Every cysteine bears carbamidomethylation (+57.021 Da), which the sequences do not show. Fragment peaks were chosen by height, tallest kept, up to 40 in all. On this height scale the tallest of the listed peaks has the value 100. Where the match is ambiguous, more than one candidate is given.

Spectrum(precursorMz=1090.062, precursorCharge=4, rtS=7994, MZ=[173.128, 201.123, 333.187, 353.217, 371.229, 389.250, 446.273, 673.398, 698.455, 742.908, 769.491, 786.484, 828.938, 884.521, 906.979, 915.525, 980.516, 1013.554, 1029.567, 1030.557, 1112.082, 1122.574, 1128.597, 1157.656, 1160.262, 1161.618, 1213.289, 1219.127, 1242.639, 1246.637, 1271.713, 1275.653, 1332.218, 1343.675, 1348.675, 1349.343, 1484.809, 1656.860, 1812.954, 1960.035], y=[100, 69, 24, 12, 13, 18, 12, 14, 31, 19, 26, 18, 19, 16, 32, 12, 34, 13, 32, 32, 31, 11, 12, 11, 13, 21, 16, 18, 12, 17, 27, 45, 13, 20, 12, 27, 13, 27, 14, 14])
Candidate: SLLGYSTSALDQTDDKLLDVYVFGVGDNVNKNELNLIASR [0.90]
Modified residues: none; Calculated mass: 4356.2125 Da; Intensity explained: 57%; Bond coverage: 15 of 39; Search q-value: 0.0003; Taxon: Salmo salar
Annotated peaks: 173.128 [a2]; 201.123 [b2]; 333.187 [y3]; 353.217 [b4-H2O]; 371.229 [b4]; 446.273 [y4]; 673.398 [y6]; 742.908 [y13 2+]; 786.484 [y7]; 828.938 [y15 2+]; 906.979 [y17 2+]; 915.525 [y8]; 980.516 [y18 2+]; 1029.567 [y9]; 1157.656 [y10]; 1271.713 [y11]; 1348.675 [y37 3+]; 1484.809 [y13]; 1656.860 [y15]; 1812.954 [y17]; 1960.035 [y18]

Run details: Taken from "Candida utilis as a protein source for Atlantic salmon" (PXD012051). The sample was taken from Salmo salar. Recorded for this sample: material: blood plasma. Proteolysis was carried out with trypsin. The measurements were made on Q Exactive.